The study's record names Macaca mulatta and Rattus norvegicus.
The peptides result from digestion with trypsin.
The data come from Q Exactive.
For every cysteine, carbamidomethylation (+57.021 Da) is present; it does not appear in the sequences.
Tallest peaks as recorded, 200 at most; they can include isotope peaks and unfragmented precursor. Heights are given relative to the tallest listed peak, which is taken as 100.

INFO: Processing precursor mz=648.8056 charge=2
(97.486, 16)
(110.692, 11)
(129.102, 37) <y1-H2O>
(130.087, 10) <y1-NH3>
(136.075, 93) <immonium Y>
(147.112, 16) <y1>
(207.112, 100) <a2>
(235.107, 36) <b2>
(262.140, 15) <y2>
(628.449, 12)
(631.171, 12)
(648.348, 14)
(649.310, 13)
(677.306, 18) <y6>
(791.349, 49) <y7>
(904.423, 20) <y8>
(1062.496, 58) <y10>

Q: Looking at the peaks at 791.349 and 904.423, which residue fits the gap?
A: The residue matching the gap of 113.074 is leucine or isoleucine (L/I), residue mass 113.084.

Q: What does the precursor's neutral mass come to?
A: Neutral mass: 1295.597 Da; formula: (m/z − 1.00728) × 2.

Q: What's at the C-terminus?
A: Lysine, K.

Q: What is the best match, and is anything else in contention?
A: AYGTLNSAQEDK, 0.99